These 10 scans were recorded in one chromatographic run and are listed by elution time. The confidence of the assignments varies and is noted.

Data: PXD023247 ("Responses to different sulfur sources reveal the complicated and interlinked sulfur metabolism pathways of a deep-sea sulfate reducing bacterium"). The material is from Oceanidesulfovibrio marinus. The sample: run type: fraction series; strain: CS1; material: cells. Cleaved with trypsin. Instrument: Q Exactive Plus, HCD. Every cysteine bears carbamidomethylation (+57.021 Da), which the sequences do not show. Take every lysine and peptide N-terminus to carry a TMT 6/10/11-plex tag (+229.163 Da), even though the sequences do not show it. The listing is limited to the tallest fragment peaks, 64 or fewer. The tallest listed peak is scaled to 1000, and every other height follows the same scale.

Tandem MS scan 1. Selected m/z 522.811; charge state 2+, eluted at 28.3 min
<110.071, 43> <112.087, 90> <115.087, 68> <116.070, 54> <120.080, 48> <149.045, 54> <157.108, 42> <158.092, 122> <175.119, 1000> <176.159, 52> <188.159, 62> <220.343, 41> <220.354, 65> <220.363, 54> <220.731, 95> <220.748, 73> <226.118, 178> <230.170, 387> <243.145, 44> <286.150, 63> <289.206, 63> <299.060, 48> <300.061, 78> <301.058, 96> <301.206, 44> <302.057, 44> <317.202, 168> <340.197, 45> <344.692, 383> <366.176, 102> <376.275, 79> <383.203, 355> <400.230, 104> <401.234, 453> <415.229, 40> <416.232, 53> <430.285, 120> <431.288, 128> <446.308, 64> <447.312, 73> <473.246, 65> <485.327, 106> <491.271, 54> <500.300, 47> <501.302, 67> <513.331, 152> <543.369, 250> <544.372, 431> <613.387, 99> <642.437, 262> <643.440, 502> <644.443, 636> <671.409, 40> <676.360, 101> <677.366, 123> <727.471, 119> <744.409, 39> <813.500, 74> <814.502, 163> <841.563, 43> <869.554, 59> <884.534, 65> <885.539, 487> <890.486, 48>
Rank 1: AALWQAR, probability 35%; alternatively something else, probability 65%
Peak annotations: y1 = 175.119 | y6 = 744.409 | b1 = 301.206 | b3 = 485.327 | b4 = 671.409 | y1-H2O = 157.108 | y1-NH3 = 158.092 | imm. R-NH3 = 112.087 | tag ion = 230.170

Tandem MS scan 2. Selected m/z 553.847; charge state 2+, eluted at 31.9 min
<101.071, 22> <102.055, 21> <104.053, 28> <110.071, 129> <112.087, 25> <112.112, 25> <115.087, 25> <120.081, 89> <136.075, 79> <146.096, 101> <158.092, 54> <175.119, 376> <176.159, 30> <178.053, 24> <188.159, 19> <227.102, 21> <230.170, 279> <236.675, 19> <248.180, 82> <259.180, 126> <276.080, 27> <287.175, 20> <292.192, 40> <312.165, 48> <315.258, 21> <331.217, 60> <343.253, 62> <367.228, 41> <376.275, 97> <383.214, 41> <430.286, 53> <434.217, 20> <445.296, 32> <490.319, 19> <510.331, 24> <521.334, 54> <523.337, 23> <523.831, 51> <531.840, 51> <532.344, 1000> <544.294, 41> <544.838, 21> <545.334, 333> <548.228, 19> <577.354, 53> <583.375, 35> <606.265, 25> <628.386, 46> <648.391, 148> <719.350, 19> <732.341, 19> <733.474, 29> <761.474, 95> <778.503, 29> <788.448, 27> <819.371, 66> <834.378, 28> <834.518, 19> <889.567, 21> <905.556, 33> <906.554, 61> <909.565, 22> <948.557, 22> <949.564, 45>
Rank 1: no reliable match

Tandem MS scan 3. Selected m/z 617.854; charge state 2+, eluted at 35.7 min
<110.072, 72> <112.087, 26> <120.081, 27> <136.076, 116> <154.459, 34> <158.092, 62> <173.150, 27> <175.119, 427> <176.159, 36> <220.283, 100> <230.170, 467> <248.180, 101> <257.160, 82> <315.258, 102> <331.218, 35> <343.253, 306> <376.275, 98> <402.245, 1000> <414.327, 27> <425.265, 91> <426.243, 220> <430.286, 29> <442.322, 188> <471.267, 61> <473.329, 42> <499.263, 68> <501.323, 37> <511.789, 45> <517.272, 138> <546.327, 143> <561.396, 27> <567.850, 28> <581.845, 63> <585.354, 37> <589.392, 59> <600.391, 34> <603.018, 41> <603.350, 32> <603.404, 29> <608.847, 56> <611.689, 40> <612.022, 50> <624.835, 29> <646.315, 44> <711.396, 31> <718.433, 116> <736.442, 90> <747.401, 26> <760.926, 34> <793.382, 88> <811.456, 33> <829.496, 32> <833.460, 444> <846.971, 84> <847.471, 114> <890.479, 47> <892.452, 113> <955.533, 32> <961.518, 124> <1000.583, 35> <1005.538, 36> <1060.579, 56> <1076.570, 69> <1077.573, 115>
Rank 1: LSAMELSVR, probability 60%; alternatively something else, probability 40%
Peak annotations: y1 = 175.119 | y5 = 603.350 | y8 = 892.452 | b1 = 343.253 | b2 = 430.286 | b3 = 501.323 | b7 = 961.518 | b8 = 1060.579 | y1-NH3 = 158.092 | y2-NH3 = 257.160 | a1 = 315.258 | a3 = 473.329 | prec-H2O^2 = 608.847 | imm. R-NH3 = 112.087 | tag ion = 230.170

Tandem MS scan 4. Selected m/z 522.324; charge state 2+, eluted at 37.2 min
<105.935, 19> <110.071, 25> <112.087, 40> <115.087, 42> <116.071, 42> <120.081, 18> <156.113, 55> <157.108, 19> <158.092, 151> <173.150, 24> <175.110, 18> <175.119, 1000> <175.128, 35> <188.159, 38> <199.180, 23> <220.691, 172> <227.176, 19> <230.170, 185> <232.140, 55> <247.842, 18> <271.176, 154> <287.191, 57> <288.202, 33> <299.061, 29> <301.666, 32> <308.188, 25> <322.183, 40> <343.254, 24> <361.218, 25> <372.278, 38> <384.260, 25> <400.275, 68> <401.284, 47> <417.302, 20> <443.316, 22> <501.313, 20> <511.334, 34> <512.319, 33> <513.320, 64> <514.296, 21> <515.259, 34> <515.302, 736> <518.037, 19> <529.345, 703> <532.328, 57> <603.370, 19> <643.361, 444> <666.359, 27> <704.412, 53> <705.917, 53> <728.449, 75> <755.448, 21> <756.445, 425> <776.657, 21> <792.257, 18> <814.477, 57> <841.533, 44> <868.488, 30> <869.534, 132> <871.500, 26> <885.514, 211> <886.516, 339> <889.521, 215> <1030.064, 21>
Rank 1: GLDQLLR, probability 90%
Peak annotations: y1 = 175.119 | y2 = 288.202 | y3 = 401.284 | y4 = 529.345 | b1 = 287.191 | b2 = 400.275 | b3 = 515.302 | b4 = 643.361 | b5 = 756.445 | b6 = 869.534 | y1-H2O = 157.108 | y1-NH3 = 158.092 | y2-NH3 = 271.176 | y3-NH3 = 384.260 | y4-H2O = 511.334 | y4-NH3 = 512.319 | a2 = 372.278 | a5 = 728.449 | a6 = 841.533 | prec-H2O^2 = 513.320 | internal LL-CO = 199.180 | internal LL = 227.176 | imm. R-NH3 = 112.087 | tag ion = 230.170

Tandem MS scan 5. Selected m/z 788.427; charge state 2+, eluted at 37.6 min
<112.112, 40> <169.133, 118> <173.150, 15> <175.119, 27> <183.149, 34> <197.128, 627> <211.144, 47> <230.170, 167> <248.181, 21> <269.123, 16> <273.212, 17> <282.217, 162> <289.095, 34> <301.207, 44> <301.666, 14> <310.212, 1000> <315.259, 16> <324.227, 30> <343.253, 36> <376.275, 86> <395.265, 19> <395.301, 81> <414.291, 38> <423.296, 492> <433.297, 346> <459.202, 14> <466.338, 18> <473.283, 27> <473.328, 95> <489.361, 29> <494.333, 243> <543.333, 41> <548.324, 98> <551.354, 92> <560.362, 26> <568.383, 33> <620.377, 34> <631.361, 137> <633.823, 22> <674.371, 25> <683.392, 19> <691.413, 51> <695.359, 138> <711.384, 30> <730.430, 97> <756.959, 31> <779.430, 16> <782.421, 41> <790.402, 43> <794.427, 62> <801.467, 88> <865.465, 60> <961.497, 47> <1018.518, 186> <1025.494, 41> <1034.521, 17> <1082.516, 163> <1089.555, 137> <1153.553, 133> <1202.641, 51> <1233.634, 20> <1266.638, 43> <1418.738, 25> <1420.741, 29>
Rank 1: unidentified

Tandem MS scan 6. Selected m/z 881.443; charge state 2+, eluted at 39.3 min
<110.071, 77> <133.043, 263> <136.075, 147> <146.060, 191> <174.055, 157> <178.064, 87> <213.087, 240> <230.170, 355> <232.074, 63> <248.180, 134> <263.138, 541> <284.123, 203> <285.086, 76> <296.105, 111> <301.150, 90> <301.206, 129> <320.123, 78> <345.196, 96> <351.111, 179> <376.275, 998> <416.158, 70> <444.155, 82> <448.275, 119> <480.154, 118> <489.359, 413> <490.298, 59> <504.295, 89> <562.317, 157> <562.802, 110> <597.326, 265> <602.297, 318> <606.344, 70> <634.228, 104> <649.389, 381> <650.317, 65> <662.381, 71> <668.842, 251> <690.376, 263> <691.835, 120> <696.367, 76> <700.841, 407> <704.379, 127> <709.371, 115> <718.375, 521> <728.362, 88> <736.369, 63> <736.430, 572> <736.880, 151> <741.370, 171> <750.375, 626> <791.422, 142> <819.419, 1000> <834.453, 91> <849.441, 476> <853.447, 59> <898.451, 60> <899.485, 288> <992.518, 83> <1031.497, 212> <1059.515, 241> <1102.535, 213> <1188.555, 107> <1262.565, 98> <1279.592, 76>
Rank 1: no confident match

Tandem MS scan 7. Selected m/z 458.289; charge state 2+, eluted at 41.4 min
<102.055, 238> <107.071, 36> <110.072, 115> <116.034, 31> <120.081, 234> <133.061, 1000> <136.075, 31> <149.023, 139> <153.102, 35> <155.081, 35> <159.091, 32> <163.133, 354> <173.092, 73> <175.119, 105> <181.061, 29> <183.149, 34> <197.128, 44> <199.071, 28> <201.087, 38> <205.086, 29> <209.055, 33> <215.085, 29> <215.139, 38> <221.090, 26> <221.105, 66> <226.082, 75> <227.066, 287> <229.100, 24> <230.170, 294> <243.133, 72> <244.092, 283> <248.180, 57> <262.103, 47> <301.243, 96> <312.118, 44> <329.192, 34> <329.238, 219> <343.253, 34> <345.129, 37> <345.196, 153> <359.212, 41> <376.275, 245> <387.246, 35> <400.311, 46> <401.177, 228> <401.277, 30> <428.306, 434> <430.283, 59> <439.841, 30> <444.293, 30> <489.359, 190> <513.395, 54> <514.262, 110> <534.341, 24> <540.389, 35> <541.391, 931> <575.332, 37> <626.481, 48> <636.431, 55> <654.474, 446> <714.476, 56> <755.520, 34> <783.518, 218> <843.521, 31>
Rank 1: unknown

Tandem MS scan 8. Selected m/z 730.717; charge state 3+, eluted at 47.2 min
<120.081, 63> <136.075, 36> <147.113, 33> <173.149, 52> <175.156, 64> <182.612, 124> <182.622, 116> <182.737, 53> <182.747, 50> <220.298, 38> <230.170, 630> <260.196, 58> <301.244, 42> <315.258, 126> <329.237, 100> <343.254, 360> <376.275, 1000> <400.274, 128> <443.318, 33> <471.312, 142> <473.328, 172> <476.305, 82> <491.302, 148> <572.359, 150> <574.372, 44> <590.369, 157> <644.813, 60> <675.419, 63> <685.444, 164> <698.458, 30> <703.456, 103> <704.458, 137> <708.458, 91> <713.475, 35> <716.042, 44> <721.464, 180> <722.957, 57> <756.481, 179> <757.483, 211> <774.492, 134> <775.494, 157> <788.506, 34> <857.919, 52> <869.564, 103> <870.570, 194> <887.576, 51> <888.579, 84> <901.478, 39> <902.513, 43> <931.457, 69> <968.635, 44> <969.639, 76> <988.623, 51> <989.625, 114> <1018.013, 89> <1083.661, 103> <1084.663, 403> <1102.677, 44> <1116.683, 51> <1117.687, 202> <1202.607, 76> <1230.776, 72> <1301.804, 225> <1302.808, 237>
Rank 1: no peptide assigned
Part of the spectrum fits: LGATLAIVDK, charge 2, m/z 729.97; its peaks: y1 = 376.275 | b2 = 400.274 | b3 = 471.312 | y2 = 491.302 | b4 = 572.359 | y3 = 590.369 | b5 = 685.444 | y4 = 703.456 | b6 = 756.481 | y5 = 774.492 | b7 = 869.564 | y6 = 887.576 | b8 = 968.635 | y7 = 988.623 | b9 = 1083.661 | y9 = 1116.683

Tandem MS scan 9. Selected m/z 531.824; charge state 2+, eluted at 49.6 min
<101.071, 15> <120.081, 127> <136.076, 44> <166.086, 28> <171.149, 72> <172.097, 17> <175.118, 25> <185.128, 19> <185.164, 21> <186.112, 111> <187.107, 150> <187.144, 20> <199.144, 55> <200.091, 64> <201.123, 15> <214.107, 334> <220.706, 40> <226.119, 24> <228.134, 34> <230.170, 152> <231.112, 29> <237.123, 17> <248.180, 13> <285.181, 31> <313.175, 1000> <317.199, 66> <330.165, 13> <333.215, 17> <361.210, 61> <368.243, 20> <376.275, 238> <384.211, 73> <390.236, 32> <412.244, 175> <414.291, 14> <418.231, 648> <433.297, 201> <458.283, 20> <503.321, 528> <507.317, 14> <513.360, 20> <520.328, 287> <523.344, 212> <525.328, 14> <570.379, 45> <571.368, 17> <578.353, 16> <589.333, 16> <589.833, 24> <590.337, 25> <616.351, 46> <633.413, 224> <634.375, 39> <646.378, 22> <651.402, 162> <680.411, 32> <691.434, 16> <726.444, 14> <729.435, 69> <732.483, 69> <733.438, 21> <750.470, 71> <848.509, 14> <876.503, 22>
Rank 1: not identified

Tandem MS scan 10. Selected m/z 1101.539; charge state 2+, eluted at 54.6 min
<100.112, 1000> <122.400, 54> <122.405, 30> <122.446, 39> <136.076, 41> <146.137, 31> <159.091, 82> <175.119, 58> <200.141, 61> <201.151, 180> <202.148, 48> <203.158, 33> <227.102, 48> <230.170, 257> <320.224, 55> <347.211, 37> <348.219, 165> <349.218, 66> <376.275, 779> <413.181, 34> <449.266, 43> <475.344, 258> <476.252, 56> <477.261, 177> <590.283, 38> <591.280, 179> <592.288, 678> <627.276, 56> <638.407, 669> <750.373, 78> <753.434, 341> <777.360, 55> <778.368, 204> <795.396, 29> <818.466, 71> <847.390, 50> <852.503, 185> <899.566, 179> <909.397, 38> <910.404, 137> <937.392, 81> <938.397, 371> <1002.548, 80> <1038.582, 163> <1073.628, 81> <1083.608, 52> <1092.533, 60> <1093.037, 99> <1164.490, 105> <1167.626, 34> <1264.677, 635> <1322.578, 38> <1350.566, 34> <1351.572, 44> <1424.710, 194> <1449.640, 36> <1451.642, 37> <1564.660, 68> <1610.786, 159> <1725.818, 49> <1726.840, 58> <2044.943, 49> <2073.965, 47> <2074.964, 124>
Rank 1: unknown